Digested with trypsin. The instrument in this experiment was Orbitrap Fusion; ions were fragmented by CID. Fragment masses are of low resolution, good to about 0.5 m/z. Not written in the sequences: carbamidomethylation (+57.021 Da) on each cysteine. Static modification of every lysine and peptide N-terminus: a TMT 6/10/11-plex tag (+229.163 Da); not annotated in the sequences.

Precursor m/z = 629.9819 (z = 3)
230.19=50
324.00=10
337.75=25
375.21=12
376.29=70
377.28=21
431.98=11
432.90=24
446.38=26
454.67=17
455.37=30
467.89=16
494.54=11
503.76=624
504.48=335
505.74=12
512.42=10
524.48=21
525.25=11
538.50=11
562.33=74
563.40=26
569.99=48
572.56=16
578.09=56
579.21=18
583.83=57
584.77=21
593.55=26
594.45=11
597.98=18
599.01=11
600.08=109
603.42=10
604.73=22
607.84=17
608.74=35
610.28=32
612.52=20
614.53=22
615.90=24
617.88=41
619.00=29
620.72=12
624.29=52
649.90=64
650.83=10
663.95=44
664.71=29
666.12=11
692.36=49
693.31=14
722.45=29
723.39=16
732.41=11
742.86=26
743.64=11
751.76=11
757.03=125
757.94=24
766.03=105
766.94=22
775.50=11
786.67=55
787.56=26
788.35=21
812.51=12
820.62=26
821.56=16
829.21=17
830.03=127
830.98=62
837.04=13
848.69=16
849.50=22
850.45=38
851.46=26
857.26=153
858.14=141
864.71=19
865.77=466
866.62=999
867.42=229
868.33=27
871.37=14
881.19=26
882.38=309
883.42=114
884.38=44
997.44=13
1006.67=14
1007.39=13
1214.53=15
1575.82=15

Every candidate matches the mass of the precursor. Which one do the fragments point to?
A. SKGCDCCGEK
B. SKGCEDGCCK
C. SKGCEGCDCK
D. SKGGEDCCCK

Final answer: A, SKGCDCCGEK. b and y ions with a match: 18 for A, 11 for B, 11 for C and 8 for D.

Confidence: very strong
Assignments:
337.75 → b2(2+)
376.29 → y1
377.28 → y1 iso1
446.38 → b4(2+)
503.76 → b5(2+)
562.33 → y3
563.40 → y3 iso1
583.83 → b6(2+)
663.95 → b7(2+)
692.36 → b8(2+)
722.45 → y4
723.39 → y4 iso1
757.03 → b9(2+)
786.67 → y9(2+)
882.38 → y5
883.42 → y5 iso1